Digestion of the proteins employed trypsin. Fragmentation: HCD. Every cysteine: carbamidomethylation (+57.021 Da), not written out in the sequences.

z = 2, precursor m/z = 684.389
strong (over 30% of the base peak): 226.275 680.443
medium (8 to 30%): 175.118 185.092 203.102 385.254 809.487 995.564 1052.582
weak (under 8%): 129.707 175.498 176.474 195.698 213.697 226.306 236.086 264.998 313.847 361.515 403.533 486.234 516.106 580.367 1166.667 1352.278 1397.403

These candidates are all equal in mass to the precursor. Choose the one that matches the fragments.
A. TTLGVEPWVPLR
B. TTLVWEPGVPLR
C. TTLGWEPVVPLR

Answer: C

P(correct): 99%
Assignments:
175.118  y(1)
185.092  b(2)-18
203.102  b(2)
385.254  y(3)
486.234  internal LGWE
680.443  y(6)
809.487  y(7)
995.564  y(8)
1052.582  y(9)